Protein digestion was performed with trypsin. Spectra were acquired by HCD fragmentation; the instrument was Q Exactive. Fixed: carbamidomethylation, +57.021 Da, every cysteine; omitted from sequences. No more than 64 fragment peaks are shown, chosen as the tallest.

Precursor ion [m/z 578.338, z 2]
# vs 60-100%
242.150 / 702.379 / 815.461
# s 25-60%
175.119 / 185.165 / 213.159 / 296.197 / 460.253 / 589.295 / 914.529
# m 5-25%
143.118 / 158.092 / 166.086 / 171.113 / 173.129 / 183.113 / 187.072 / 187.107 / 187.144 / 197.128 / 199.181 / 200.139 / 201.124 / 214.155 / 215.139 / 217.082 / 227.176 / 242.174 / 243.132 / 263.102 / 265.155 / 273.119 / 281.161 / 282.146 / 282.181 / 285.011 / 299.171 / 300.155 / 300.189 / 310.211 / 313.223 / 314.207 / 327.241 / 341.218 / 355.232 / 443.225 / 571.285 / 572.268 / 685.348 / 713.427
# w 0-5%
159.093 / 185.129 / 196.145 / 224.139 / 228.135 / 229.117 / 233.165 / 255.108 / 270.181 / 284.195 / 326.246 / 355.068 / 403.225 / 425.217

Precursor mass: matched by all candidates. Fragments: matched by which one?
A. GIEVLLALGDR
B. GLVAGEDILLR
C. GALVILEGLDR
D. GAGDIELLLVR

C fits best.

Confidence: 99%
Fragment assignments:
175.119: y1
403.225: y3
460.253: y4
589.295: y5
702.379: y6
815.461: y7
914.529: y8
242.150: b3
341.218: b4
158.092: y1-NH3
273.119: y2-NH3
443.225: y4-NH3
571.285: y5-H2O
572.268: y5-NH3
685.348: y6-NH3
224.139: b3-H2O
214.155: a3
313.223: a4
143.118: GL-CO internal
171.113: GL internal
185.129: AL internal
185.165: LV-CO internal
187.072: EG internal
199.181: IL-CO internal
201.124: LD-CO internal
213.159: LV internal
215.139: LE-CO internal
227.176: IL internal
229.117: LD internal
243.132: LE internal
282.146: LEG-H2O internal
284.195: ALV internal
300.155: LEG internal
326.246: LVI internal